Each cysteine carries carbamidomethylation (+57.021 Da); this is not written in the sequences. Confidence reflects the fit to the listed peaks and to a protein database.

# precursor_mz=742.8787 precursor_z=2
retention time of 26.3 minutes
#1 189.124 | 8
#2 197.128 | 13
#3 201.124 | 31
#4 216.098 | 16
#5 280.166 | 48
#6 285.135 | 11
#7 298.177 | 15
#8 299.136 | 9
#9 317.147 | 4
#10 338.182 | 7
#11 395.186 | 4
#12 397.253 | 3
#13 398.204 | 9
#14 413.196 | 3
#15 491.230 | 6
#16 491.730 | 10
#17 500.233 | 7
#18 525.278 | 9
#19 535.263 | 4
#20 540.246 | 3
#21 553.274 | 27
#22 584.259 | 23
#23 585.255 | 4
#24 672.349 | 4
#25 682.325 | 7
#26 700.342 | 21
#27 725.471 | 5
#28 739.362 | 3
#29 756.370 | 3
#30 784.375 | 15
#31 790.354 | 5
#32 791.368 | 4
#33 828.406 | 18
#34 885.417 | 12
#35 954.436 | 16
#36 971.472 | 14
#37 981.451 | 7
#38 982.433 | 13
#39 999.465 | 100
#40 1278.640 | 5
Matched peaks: b9 at 999.465 | internal-PVT-H2O at 280.166 | internal-TV at 201.124 | b5 at 553.274 | b6 at 700.342 | b7 at 828.406 | b2 at 216.098 | internal-PVT at 298.177 | a9 at 971.472 | b9-NH3 at 982.433 | internal-PV at 197.128 | b8 at 885.417 | internal-HF at 285.135 | b3-H2O at 299.136 | b4-H2O at 398.204 | a5 at 525.278 | y2 at 189.124 | b9-H2O at 981.451 | b6-H2O at 682.325 | internal-TVH at 338.182 | b9 2+ at 500.233 | b9-H2O 2+ at 491.230 | b5-H2O at 535.263 | a6 at 672.349 | b3 at 317.147 | internal-HFQ at 413.196 | b10-NH3 2+ at 540.246
Candidates:
* SQTVHFQGNPVTVA, 0.99
Formula: C65H101N19O21 | Error: +0.6 ppm | Matched intensity: 81% | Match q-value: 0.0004 | Neutral mass: 1483.743 Da | Order not shown by the fragments: S1-Q2, V4-H5, P10-T12, V13-A14

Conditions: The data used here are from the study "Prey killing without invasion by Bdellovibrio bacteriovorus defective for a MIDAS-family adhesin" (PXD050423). For digestion, trypsin was used. The mass spectrometer used was Q Exactive, with HCD as the fragmentation method.